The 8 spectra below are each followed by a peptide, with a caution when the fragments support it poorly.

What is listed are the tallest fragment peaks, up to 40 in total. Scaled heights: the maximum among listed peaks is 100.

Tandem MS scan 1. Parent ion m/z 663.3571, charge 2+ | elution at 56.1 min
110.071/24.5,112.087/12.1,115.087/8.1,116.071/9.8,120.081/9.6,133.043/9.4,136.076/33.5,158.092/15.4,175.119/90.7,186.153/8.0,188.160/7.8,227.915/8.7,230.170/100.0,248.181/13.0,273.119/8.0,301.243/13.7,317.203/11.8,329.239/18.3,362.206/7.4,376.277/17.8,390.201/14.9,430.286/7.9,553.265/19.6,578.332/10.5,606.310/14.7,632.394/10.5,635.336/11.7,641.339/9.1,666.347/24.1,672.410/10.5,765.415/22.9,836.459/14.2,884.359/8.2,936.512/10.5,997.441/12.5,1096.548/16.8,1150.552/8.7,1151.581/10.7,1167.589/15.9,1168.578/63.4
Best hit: (+229.16)-C(+57.02)YIVATVDR
Match probability: 0.99
Chemical formula: C55[13C]4H97N14[15N]O17S
Precursor error: -1.2 ppm
Cleavages seen: 6 of 8
From protein: rRNA-processing protein FCF1 homolog (FCF1, Q9Y324)
Labelled peaks:
175.119  y1 +R
936.512  y8
390.201  b1 +(+229.16)-C(+57.02)
553.265  b2 +Y
666.347  b3 +I
765.415  b4 +V
836.459  b5 +A
158.092  y1-NH3
273.119  y2-NH3
362.206  a1
112.087  immonium R-NH3
133.043  immonium C(cam)
136.076  immonium Y
230.170  tag ion

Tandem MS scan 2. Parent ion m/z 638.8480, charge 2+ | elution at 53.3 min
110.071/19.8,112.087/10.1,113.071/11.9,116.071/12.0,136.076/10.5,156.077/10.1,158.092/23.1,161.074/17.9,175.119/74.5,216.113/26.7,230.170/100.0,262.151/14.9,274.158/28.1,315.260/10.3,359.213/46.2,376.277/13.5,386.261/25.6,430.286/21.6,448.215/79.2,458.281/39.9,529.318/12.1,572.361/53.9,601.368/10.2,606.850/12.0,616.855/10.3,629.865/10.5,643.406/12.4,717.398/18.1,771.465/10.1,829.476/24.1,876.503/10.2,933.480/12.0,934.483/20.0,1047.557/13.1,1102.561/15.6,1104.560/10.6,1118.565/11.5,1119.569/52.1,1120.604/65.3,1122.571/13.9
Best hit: (+229.16)-VGSDQC(+57.02)LLR
Match probability: 0.55
Other contenders: other, 0.45
Labelled peaks:
175.119  y1 +R
386.261  b2 +(+229.16)-VG
1102.561  b8
158.092  y1-NH3
112.087  immonium R-NH3
230.170  tag ion

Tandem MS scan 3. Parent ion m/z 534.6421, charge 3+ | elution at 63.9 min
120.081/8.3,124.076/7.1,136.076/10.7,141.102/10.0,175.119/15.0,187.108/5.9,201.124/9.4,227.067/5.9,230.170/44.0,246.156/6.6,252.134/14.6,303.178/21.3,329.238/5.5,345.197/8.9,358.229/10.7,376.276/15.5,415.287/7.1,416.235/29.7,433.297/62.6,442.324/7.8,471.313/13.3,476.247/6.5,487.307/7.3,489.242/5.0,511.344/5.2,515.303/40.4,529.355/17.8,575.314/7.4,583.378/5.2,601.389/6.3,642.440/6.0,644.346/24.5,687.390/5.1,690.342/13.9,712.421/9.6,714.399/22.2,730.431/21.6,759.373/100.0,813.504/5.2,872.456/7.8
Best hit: (+229.16)-VLSINGVDVTEAR
Match probability: 0.99
Chemical formula: C66[13C]4H121N18[15N]O23
Precursor error: +3.6 ppm
Cleavages seen: 10 of 12
From protein: Protein scribble homolog (SCRIB, Q14160)
Labelled peaks:
175.119  y1 +R
246.156  y2 +A
476.247  y4 +TE
575.314  y5 +V
690.342  y6 +D
329.238  b1 +(+229.16)-V
442.324  b2 +L
529.355  b3 +S
642.440  b4 +I
813.504  b6 +NG
511.344  b3-H2O
230.170  tag ion

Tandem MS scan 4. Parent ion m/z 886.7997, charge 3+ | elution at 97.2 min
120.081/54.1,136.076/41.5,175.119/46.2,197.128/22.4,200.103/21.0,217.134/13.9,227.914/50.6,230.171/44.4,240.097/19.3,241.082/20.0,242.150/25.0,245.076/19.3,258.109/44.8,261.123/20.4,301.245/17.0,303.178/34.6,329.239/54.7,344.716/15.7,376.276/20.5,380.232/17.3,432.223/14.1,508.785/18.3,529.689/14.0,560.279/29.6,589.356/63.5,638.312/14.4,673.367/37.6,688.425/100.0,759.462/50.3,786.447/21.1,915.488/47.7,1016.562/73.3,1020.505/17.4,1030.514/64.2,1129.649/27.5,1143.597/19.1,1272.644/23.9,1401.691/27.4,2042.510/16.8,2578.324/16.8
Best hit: (+229.16)-VPYVAQEIQEEIDELLQEQR
Match probability: 0.99
Chemical formula: C114[13C]4H189N28[15N]O40
Precursor error: +0.8 ppm
Cleavages seen: 17 of 19
From protein: Amyloid beta precursor like protein 2 (APLP2, Q06481)
Labelled peaks:
175.119  y1 +R
303.178  y2 +Q
432.223  y3 +E
560.279  y4 +Q
673.367  y5 +L
786.447  y6 +L
915.488  y7 +E
1030.514  y8 +D
1143.597  y9 +I
1272.644  y10 +E
1401.691  y11 +E
329.239  b1 +(+229.16)-V
589.356  b3 +PY
688.425  b4 +V
759.462  b5 +A
1016.562  b7 +QE
1129.649  b8 +I
301.245  a1
200.103  int. AQ
240.097  int. QE-H2O
242.150  int. IQ
245.076  int. DE
258.109  int. QE
261.123  int. PY
136.076  immonium Y
230.171  tag ion

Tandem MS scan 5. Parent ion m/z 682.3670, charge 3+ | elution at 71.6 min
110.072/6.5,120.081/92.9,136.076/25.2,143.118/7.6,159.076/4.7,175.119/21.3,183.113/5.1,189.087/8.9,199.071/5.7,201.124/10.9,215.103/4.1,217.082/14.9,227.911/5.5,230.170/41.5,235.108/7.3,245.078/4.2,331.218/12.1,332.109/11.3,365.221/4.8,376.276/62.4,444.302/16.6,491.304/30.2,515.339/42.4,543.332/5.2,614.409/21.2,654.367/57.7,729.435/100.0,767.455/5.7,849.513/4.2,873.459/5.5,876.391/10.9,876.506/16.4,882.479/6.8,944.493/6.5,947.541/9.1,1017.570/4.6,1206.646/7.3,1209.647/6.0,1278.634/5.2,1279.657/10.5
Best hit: (+229.16)-TIAVDFASEDIYDK(+229.16)
Match probability: 0.99
Chemical formula: C87[13C]8H147N17[15N]2O30
Precursor error: +1.0 ppm
Cleavages seen: 12 of 13
From protein: Very-long-chain 3-oxoacyl-CoA reductase (HSD17B12, Q53GQ0)
Labelled peaks:
376.276  y1 +K(+229.16)
491.304  y2 +D
654.367  y3 +Y
767.455  y4 +I
882.479  y5 +D
331.218  b1 +(+229.16)-T
444.302  b2 +I
515.339  b3 +A
614.409  b4 +V
729.435  b5 +D
876.506  b6 +F
947.541  b7 +A
1278.634  b10 +SED
159.076  int. AS
189.087  int. SE-CO
199.071  int. SE-H2O
215.103  int. VD
217.082  int. SE
245.078  int. ED
332.109  int. SED
120.081  immonium F
136.076  immonium Y
230.170  tag ion

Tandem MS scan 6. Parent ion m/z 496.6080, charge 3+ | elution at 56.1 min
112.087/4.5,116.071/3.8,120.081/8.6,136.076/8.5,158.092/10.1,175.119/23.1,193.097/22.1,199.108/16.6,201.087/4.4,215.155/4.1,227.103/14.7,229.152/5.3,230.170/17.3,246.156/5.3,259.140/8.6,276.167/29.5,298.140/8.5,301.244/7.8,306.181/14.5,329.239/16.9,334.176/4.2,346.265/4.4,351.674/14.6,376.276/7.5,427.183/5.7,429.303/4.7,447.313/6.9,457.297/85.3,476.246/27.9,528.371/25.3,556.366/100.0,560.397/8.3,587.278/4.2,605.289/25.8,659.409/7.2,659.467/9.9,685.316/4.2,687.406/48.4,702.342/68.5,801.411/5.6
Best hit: (+229.16)-VQVMVPEAETR
Match probability: 0.99
Chemical formula: C61[13C]4H111N16[15N]O20S
Precursor error: +0.3 ppm
Cleavages seen: 9 of 10
Labelled peaks:
175.119  y1 +R
276.167  y2 +T
476.246  y4 +AE
605.289  y5 +E
702.342  y6 +P
351.674  y6 2+
801.411  y7 +V
329.239  b1 +(+229.16)-V
457.297  b2 +Q
556.366  b3 +V
687.406  b4 +M
158.092  y1-NH3
259.140  y2-NH3
587.278  y5-H2O
685.316  y6-NH3
301.244  a1
429.303  a2
528.371  a3
659.409  a4
199.108  int. PE-CO
201.087  int. EA
227.103  int. PE
298.140  int. PEA
427.183  int. PEAE
112.087  immonium R-NH3
230.170  tag ion

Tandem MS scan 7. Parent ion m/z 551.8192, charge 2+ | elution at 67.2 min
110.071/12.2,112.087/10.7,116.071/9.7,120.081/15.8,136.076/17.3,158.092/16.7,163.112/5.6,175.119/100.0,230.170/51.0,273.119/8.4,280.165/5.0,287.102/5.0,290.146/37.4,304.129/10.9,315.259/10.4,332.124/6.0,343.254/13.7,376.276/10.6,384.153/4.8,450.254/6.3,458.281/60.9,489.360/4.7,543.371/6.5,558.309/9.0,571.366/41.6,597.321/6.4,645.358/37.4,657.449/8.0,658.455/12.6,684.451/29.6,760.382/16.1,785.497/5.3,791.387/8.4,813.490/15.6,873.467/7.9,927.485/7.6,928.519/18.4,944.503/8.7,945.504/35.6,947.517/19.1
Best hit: (+229.16)-LDLLEDR
Match probability: 0.99
Chemical formula: C45[13C]4H84N11[15N]O16
Precursor error: +0.5 ppm
Cleavages seen: 6 of 6
From protein: Neutral alpha-glucosidase AB (GANAB, Q14697)
Labelled peaks:
175.119  y1 +R
290.146  y2 +D
645.358  y5 +LLE
760.382  y6 +D
343.254  b1 +(+229.16)-L
458.281  b2 +D
571.366  b3 +L
684.451  b4 +L
813.490  b5 +E
928.519  b6 +D
158.092  y1-NH3
273.119  y2-NH3
315.259  a1
543.371  a3
785.497  a5
112.087  immonium R-NH3
230.170  tag ion

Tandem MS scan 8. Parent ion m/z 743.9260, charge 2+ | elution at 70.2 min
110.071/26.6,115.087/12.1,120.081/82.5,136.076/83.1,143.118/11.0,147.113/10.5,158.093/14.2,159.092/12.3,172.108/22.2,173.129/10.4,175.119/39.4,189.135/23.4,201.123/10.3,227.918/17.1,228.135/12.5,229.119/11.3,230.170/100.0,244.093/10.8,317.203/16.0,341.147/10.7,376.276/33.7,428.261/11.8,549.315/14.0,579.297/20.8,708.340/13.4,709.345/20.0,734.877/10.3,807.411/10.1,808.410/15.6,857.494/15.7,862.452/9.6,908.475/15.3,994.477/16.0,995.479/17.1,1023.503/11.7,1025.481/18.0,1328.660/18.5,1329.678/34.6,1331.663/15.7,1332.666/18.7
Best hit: (+229.16)-GQLESIVENIR
Match probability: 0.60
Other contenders: other, 0.40
Labelled peaks:
175.119  y1 +R
857.494  b6
158.093  y1-NH3
230.170  tag ion

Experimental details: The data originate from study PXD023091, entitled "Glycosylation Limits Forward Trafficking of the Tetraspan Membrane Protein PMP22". Material from Homo sapiens was analysed. Experimental condition: strain: HEK293; material: cell lysate; treatment: anti-myc co-immunoprecipitation (PMP22 bait); extract: anti-myc immunoprecipitate; method: TMT 6-plex, MudPIT LC-MS/MS. The sample was digested using trypsin. Fragmentation used: HCD.